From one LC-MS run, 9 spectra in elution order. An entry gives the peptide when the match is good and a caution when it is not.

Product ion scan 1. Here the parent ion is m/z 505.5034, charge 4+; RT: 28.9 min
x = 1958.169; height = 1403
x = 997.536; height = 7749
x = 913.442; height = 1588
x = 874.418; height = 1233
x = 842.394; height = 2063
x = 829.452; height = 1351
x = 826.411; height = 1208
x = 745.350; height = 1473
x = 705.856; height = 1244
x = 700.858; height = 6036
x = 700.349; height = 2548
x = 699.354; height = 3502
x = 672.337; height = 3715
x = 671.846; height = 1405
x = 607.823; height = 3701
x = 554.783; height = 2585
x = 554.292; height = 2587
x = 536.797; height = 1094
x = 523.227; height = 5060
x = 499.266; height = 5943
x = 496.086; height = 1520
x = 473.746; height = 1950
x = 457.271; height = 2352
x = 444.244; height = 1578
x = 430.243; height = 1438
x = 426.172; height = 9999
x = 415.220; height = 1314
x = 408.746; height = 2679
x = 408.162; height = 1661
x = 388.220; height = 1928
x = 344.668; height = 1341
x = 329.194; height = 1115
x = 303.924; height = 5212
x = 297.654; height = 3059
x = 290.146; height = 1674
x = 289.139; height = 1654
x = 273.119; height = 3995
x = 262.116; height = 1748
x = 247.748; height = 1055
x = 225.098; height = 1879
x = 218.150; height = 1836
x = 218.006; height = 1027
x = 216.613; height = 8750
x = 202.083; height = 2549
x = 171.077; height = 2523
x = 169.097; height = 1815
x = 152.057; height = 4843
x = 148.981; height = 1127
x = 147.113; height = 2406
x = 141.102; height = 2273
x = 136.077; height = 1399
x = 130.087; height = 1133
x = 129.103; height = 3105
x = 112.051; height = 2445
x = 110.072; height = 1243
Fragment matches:
110.072 imm. H
129.103 y(1)-H2O
130.087 y(1)-NH3
147.113 y(1)
218.150 y(2)
225.098 b(2)
262.116 b(5) 2+
273.119 int SNA
408.162 b(4)-H2O
415.220 y(8) 2+
426.172 b(4)
444.244 y(4)
499.266 y(10) 2+
523.227 b(5)
554.292 y(11)-H2O 2+
554.783 y(11)-NH3 2+
699.354 y(14) 2+
829.452 y(8)
997.536 y(10)
Potential peptides:
  SHSNPVSNAQPAGAEKPEAK [0.90]
Modified residues: none | Elemental formula: C84H135N27O31 | Calculated monoisotopic mass: 2017.9817 Da | Taxon: Mus musculus | Residues the ladder does not order: S1-H2, S3-N4, S7-Q10, P11-A12, G13-K16, P17-E18

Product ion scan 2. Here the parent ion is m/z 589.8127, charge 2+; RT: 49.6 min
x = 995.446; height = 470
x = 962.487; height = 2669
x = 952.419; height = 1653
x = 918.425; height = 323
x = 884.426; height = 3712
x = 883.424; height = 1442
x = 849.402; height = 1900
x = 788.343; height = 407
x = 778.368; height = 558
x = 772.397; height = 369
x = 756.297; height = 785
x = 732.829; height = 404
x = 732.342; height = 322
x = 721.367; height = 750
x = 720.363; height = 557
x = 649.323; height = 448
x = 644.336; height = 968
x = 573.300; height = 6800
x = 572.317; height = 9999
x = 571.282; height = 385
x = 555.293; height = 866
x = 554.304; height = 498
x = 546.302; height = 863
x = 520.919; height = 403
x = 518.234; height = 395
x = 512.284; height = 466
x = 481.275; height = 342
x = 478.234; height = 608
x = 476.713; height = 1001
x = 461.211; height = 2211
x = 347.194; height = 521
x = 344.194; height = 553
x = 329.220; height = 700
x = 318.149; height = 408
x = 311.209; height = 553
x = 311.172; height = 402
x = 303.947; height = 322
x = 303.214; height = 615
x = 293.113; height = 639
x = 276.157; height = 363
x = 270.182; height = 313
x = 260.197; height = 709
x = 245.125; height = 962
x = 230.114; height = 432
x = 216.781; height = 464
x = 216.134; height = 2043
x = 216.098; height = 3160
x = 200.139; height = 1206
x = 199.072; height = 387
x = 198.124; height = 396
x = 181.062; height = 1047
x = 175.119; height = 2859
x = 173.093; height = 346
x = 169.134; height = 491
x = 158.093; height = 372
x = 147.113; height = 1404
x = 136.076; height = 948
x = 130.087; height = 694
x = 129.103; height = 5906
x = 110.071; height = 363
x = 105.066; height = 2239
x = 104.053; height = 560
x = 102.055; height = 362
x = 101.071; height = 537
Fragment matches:
102.055 imm. E
104.053 imm. M
129.103 y(1)-H2O
130.087 y(1)-NH3
147.113 y(1)
198.124 b(2)-H2O
216.134 b(2)
260.197 y(2)
311.209 b(3)-H2O
329.220 b(3)
649.323 y(5)
778.368 y(6)
849.402 y(7)
918.425 b(8)
962.487 y(8)
Potential peptides:
  SKLAEMEEIK as its M+1 isotope [0.99]
Modified residues: none | Elemental formula: C50H88N12O18S | Calculated monoisotopic mass: 1176.6060 Da | Taxon: Mus musculus | Residues the ladder does not order: S1-K2, M6-E8

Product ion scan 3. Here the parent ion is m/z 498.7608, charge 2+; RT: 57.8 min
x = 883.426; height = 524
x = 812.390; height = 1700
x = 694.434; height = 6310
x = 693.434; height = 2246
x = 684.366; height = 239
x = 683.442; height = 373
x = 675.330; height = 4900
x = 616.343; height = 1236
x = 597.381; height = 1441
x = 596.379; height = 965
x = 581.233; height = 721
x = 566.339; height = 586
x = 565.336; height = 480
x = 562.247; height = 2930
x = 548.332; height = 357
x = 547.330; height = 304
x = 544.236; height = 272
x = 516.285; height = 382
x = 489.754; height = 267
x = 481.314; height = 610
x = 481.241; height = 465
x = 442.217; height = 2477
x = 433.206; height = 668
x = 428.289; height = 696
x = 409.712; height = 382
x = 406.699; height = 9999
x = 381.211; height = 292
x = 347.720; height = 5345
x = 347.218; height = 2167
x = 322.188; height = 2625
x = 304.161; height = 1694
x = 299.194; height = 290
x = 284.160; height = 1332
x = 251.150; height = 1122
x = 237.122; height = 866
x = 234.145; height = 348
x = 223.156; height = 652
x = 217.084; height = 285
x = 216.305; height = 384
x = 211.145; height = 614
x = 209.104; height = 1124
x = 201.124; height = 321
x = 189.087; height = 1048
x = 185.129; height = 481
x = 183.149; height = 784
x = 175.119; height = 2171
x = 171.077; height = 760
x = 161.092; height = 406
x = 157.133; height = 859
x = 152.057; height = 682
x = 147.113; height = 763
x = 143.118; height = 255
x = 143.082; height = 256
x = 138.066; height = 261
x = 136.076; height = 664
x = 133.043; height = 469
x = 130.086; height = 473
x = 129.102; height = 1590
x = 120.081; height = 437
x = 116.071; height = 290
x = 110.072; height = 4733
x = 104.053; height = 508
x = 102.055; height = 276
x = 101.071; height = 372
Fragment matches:
102.055 imm. E
110.072 imm. H
157.133 a(2)
175.119 y(1)
185.129 b(2)
209.104 int AH
223.156 int HL-CO
251.150 int HL
304.161 y(2)
322.188 b(3)
406.699 y(6) 2+
433.206 y(3)
442.217 y(7) 2+
489.754 precursor-H2O 2+
544.236 y(4)-H2O
562.247 y(4)
675.330 y(5)
812.390 y(6)
883.426 y(7)
Potential peptides:
  LAHLEEER [0.99]
Modified residues: none | Elemental formula: C42H69N13O15 | Calculated monoisotopic mass: 995.5036 Da | Residues the ladder does not order: none

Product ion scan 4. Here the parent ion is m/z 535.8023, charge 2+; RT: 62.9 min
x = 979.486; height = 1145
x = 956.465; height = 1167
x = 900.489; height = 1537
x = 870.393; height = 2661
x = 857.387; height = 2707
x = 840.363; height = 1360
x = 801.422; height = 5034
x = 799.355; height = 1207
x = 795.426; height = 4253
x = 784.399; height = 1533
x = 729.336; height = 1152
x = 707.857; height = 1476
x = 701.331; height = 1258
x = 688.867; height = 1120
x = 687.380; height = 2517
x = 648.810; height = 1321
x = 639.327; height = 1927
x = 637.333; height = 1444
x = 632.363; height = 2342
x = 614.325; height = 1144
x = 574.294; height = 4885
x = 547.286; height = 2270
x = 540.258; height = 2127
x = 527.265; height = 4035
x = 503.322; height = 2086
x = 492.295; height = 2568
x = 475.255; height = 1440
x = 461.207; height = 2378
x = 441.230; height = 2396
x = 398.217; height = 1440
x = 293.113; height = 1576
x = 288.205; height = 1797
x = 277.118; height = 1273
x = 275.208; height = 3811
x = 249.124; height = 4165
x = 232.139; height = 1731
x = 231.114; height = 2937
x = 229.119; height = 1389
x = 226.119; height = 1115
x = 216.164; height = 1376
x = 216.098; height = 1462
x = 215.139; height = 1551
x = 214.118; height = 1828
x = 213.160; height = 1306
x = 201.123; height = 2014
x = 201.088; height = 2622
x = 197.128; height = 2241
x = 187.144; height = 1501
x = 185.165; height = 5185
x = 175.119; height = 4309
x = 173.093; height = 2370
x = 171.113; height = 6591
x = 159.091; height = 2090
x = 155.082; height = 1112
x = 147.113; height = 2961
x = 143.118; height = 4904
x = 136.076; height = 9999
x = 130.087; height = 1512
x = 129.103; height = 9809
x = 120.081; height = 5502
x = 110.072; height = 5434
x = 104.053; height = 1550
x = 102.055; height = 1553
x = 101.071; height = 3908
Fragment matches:
143.118 a(2)
171.113 b(2)
175.119 y(1)
232.139 y(2)
461.207 y(4)
574.294 y(5)
687.380 y(6)
784.399 y(7)-NH3
801.422 y(7)
900.489 y(8)
Potential peptides:
  VAVNILNN(+0.98)GR [0.90]
  VAVNILN(+0.98)NGR [0.05]
Modified residues: deamidation on N8 | Elemental formula: C45H79N15O15 | Calculated monoisotopic mass: 1069.5880 Da | Taxon: Mus musculus | Residues the ladder does not order: V1-A2, N7-N8

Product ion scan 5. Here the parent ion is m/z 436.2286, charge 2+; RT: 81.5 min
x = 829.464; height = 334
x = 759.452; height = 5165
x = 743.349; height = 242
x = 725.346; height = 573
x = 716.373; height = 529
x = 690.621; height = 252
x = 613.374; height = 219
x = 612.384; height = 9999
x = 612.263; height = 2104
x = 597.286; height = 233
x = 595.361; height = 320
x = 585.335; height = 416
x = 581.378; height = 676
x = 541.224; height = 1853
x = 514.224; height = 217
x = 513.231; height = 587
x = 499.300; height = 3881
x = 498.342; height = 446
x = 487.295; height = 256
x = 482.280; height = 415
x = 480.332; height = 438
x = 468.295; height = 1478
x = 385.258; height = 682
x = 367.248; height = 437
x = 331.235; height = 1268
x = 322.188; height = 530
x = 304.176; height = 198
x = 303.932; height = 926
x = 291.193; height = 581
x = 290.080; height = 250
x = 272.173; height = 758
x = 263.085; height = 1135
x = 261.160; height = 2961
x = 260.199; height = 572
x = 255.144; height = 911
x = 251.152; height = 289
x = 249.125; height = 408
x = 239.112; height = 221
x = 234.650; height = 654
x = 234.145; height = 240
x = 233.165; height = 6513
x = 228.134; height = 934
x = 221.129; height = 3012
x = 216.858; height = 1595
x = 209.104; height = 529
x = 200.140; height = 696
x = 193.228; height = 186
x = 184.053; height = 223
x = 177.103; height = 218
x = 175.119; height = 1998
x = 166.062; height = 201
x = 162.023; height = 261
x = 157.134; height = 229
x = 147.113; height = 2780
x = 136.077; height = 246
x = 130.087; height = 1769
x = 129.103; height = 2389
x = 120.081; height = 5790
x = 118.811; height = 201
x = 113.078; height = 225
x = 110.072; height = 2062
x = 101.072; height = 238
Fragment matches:
110.072 imm. H
120.081 imm. F
129.103 y(1)-H2O
130.087 y(1)-NH3
147.113 y(1)
234.650 y(4) 2+
260.199 y(2)
263.085 a(2)
291.193 y(5) 2+
322.188 int LHA
331.235 y(3)
468.295 y(4)
513.231 a(4)
541.224 b(4)
581.378 y(5)
612.263 b(5)
725.346 b(6)
Potential peptides:
  C(+39.99)FLHALK [0.75]

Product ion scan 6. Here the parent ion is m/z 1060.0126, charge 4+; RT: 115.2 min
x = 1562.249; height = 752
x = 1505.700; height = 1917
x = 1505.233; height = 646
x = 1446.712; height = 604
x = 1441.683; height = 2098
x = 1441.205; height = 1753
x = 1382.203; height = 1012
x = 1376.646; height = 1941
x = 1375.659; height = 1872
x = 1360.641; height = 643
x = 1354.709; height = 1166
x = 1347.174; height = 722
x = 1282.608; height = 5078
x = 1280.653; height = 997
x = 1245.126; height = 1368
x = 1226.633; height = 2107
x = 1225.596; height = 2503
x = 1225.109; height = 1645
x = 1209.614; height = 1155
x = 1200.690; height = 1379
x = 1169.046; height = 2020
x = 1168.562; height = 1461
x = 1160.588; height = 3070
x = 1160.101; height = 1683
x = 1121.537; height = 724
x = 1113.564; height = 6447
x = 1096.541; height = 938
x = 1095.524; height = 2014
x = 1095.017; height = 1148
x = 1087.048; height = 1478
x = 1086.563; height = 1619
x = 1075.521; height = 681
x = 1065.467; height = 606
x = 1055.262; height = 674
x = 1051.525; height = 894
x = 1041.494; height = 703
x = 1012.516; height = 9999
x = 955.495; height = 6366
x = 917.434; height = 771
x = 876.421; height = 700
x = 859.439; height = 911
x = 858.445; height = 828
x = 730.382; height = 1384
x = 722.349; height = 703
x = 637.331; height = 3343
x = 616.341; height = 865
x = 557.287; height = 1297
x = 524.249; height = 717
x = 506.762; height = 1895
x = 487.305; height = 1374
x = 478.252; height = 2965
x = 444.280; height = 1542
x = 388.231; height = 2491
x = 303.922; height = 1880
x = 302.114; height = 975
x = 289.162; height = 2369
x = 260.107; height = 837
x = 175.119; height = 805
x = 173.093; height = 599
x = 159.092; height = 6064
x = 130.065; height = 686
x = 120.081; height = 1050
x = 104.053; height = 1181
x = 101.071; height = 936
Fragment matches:
101.071 imm. Q
104.053 imm. M
120.081 imm. F
159.092 imm. W
175.119 y(1)
260.107 int MQ
289.162 y(2)
302.114 int DW
388.231 y(3)
478.252 y(8) 2+
487.305 y(4)
506.762 y(9) 2+
524.249 b(5)
557.287 y(10) 2+
616.341 y(5)
637.331 b(6)
722.349 b(13) 2+
730.382 y(6)
858.445 y(7)
917.434 b(24) 3+
955.495 y(8)
1012.516 y(9)
1041.494 b(27) 3+
1055.262 precursor-NH3 4+
1095.017 b(20) 2+
1095.524 b(20) 2+ M+1
1096.541 y(10)-NH3
1113.564 y(10)
1168.562 b(21) 2+
1209.614 y(11)-NH3
1225.109 b(22) 2+
1282.608 b(23) 2+
1354.709 y(12)
1375.659 b(24) 2+
Potential peptides:
  GETVHLPC(+57.02)TFTLSPEDHGPLFIDWMQLTGPQNEVVNR as its M+2 isotope [0.95]
Modified residues: carbamidomethylation on C8 | Elemental formula: C188H284N50O58S2 | Calculated monoisotopic mass: 4234.0252 Da | Taxon: Mus musculus | Residues the ladder does not order: G1-H5, P7-S13, P14-L20, Q26-L27

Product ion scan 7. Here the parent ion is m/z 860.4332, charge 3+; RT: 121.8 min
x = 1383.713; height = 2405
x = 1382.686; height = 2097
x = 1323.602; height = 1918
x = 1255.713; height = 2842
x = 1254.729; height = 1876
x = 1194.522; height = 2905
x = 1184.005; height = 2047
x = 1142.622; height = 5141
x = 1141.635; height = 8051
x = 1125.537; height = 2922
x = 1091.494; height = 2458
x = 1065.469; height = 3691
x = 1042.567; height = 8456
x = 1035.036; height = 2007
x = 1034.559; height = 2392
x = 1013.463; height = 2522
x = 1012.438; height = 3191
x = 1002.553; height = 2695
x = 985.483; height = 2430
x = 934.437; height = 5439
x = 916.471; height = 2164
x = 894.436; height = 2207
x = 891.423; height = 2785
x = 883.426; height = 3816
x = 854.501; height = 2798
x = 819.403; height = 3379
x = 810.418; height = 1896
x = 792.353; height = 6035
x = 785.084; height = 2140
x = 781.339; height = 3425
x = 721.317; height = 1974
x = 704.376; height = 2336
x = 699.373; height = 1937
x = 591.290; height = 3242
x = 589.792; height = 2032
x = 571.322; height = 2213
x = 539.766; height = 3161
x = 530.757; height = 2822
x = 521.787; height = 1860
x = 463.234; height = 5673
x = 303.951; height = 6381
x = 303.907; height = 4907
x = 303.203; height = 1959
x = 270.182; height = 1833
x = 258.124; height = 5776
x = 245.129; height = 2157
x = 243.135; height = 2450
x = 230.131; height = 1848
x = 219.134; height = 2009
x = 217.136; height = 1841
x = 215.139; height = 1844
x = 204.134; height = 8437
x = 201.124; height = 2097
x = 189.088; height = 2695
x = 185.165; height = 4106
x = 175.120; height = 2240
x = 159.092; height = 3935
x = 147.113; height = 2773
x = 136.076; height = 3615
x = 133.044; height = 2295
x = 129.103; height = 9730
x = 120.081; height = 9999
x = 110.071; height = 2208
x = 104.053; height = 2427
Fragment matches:
104.053 imm. M
120.081 imm. F
129.103 y(1)-H2O
133.044 imm. C(cam)
147.113 y(1)
159.092 imm. W
204.134 y(2)
215.139 int LE-CO
230.131 a(2)
243.135 int LE
245.129 int PF
258.124 b(2)
303.203 y(3)
463.234 y(4)
521.787 b(8) 2+
571.322 b(9) 2+
591.290 y(5)
699.373 b(5)
704.376 y(6)
819.403 y(7)
891.423 y(15) 2+
934.437 y(8)
985.483 b(16)-NH3 2+
1042.567 b(8)
1065.469 y(9)
1141.635 b(9)
1194.522 y(10)
1254.729 b(10)
Potential peptides:
  AWVWRPFVVLEEMDDIQC(+57.02)VGK as its M+2 isotope [0.99]
Modified residues: carbamidomethylation on C18 | Elemental formula: C118H177N29O32S2 | Calculated monoisotopic mass: 2576.2556 Da | Taxon: Mus musculus | Residues the ladder does not order: A1-W2, V3-R5, F7-V8

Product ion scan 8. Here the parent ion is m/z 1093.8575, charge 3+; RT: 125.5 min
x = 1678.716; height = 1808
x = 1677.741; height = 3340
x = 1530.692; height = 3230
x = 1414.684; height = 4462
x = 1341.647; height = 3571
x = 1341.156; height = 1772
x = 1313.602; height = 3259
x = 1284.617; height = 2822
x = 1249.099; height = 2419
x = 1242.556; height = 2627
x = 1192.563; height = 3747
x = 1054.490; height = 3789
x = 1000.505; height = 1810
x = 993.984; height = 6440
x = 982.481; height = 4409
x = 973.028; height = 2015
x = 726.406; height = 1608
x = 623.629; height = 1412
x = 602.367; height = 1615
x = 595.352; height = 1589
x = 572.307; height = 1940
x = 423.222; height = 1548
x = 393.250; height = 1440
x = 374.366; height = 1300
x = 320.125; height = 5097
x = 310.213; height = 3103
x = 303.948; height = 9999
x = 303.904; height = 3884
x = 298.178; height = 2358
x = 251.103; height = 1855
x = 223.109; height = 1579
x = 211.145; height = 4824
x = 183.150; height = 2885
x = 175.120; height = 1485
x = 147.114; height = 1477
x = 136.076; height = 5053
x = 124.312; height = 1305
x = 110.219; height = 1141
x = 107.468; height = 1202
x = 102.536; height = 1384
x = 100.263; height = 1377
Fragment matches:
136.076 imm. Y
175.120 y(1)
223.109 a(2)
251.103 b(2)
320.125 b(3)-H2O
602.367 y(6)
982.481 y(9)
1192.563 y(22) 2+
1242.556 y(11)
1249.099 y(23) 2+
1284.617 y(24) 2+
1313.602 y(12)
1341.647 y(25) 2+
Potential peptides:
  YSSIFNALFTN(+0.98)AHGESLLAEMGC(+57.02)YGLGVTR [0.75]

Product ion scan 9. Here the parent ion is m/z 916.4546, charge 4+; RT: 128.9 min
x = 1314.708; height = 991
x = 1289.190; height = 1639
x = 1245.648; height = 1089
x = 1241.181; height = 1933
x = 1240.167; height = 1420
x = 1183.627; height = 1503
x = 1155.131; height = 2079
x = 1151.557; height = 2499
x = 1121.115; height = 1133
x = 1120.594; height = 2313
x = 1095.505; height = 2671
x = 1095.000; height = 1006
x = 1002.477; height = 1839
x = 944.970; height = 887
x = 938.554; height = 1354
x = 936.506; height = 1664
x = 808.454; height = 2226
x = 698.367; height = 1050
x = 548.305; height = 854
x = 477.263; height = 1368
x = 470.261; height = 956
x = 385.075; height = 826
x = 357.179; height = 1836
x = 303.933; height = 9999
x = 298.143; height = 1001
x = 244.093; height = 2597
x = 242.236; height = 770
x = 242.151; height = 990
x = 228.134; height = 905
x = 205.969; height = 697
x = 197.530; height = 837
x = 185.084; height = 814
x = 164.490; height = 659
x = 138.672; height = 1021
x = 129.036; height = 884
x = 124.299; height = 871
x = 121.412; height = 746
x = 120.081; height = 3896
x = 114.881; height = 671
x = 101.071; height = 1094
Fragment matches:
101.071 imm. Q
120.081 imm. F
242.151 int LAG
244.093 b(2)
298.143 int APE
357.179 b(3)
470.261 b(4)
944.970 y(16) 2+
1002.477 y(17) 2+
1095.000 y(19) 2+
1095.505 y(19) 2+ M+1
1151.557 y(20) 2+
1183.627 y(10)
Potential peptides:
  DQILAGAPEAFFVLNADVC(+57.02)SDFPLSAMLEAHRR as its M+2 isotope [0.85]
Modified residues: carbamidomethylation on C19 | Elemental formula: C162H250N44O49S2 | Calculated monoisotopic mass: 3659.7865 Da | Taxon: Mus musculus | Residues the ladder does not order: D1-Q2, A5-V13, N15-A16, V18-P23, L24-R33

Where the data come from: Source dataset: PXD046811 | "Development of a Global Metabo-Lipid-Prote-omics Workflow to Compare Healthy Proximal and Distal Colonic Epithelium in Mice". Sample origin: Mus musculus. Recorded for this sample: genotype: wild type; health: healthy. The enzyme used for digestion was trypsin. How were the spectra acquired? On Q Exactive HF-X, using HCD.